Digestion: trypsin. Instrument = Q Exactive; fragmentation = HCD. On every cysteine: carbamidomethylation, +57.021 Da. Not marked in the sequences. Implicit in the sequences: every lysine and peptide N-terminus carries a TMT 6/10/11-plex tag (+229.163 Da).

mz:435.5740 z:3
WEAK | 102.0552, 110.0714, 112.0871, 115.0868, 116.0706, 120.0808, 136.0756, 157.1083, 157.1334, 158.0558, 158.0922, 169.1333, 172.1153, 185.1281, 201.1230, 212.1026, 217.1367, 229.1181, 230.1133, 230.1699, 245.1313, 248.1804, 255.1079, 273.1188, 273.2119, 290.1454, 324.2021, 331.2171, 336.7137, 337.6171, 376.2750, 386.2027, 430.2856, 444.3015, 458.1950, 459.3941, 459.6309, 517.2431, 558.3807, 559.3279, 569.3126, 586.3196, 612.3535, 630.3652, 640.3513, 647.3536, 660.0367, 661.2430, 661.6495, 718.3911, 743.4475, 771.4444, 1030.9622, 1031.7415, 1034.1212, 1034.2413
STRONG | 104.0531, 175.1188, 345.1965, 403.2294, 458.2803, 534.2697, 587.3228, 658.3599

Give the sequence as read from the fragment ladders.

In neutral form, the 3+ precursor at m/z 435.5740 has a mass of 1303.700 Da.

Here is the y series, read from the C-terminus and starting from water plus a proton (19.018):
y1 175.1188: +156.1010 = R
y2 290.1454: +115.0266 = D
y3 403.2294: +113.0840 = L/I
y4 534.2697: +131.0403 = M
y5 647.3536: +113.0839 = L/I
y6 718.3911: +71.0375 = A
From the last y ion to the intact peptide (MH+): 586.32 = a stretch of undetermined residues

The b series goes from the N-terminus, and its starting value is a proton (1.007):
b1 345.1965: +344.1892 = D with the terminal +229.16
b2 458.2803: +113.0838 = L/I
b3 587.3228: +129.0425 = E
b4 658.3599: +71.0371 = A
b5 771.4444: +113.0845 = L/I

Peptide matched to the spectrum: DLEALMLDR, computed mass 1303.701 Da. The steps do not tell L from I, so the letters chosen there are not shown by the ladders.

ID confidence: 0.99
Identified fragments:
175.12,y1
290.15,y2
403.23,y3
534.27,y4
647.35,y5
718.39,y6
345.20,b1
458.28,b2
587.32,b3
658.36,b4
771.44,b5
157.11,y1-H2O
158.09,y1-NH3
273.12,y2-NH3
386.20,y3-NH3
517.24,y4-NH3
569.31,b3-H2O
640.35,b4-H2O
430.29,a2
559.33,a3
630.37,a4
743.45,a5
157.13,internal AL-CO
185.13,internal AL
201.12,internal LD-CO
217.14,internal LM-CO
229.12,internal LD
245.13,internal LM
102.06,E immonium
104.05,M immonium
112.09,R-NH3 immonium
230.17,whole tag